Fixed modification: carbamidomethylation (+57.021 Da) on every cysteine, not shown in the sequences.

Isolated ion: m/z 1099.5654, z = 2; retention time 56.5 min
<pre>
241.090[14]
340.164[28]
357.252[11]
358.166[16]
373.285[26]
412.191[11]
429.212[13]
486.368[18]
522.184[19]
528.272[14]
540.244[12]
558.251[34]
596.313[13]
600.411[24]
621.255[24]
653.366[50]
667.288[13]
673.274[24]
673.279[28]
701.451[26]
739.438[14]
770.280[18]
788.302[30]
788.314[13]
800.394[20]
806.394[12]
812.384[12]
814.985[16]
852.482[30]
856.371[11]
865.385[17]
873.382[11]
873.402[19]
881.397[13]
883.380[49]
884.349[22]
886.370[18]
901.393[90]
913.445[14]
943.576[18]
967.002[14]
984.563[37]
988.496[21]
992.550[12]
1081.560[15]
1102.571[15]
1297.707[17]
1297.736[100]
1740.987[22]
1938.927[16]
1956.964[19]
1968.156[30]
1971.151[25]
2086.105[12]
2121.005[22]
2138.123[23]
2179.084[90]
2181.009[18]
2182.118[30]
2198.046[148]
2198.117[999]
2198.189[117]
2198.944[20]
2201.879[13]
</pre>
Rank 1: NGSVAEDDLPQEELTNIILK
Posterior probability: 99%
PTMs: none
Molecular formula: C94H156N24O36
Calculated mass: 2197.1114 Da
Error: +2.2 ppm
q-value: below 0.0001
Source protein: Uncharacterized protein (D1632_06175, A0A3M7LB10)
Protein positions: 28-47
Species: Chryseobacterium nematophagum
Labelled peaks: 241.090 b3-H2O, 340.164 b4-H2O, 358.166 b4, 373.285 y3, 429.212 b5, 486.368 y4, 540.244 b6-H2O, 558.251 b6, 600.411 y5, 673.279 b7, 701.451 y6, 770.280 b8-H2O, 788.302 b8, 883.380 b9-H2O, 884.349 b9-NH3, 901.393 b9, 943.576 y8, 1297.736 y11, 1938.927 b18, 2198.117 precursor

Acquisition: The origin of the sample is Chryseobacterium nematophagum. Sample conditions: material: culture supernatant (secreted proteins); time: overnight culture; extract: TCA precipitation. Protein cleavage by trypsin. Recorded on timsTOF HT.